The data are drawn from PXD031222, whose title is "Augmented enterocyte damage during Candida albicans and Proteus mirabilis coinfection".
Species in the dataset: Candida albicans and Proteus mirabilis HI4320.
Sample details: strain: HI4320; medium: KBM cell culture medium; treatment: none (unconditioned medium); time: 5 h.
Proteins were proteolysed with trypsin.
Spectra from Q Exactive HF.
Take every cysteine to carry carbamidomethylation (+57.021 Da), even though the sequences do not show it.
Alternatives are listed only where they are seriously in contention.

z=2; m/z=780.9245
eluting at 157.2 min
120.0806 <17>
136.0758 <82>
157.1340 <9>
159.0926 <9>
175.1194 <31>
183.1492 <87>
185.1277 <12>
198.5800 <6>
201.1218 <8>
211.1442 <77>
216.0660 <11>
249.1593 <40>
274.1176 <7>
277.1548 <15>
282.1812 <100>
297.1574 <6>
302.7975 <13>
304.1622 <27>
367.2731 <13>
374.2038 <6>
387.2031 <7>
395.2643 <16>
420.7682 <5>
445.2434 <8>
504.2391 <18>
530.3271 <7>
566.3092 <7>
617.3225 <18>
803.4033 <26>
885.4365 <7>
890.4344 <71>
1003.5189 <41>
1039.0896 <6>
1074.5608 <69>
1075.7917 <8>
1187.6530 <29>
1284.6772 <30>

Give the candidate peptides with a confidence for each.
IYPLAISWLAEER
Estimated probability: 99%

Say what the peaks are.
175.1194 is y1; 304.1622 is y2; 504.2391 is y4; 617.3225 is y5; 803.4033 is y6; 890.4344 is y7; 1003.5189 is y8; 1074.5608 is y9; 1187.6530 is y10; 1284.6772 is y11; 277.1548 is b2; 374.2038 is b3; 249.1593 is a2; 157.1340 is LA-28 internal; 183.1492 is PL-28 internal; 185.1277 is LA internal; 201.1218 is IS internal; 211.1442 is PL internal; 274.1176 is SW internal; 282.1812 is PLA internal; 387.2031 is ISW internal; 395.2643 is PLAI internal; 445.2434 is YPLA internal; 136.0758 is Y immonium; 159.0926 is W immonium

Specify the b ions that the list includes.
b2 and b3.

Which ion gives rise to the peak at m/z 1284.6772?
The peak at m/z 1284.6772 is the ion y11, which here means the last 11 residues (PLAISWLAEER), charge 1+.

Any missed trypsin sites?
Missed sites: 0.

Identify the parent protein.
Phosphoribosylglycinamide formyltransferase (purN, B4EY90, Proteus mirabilis), residues 177 to 189.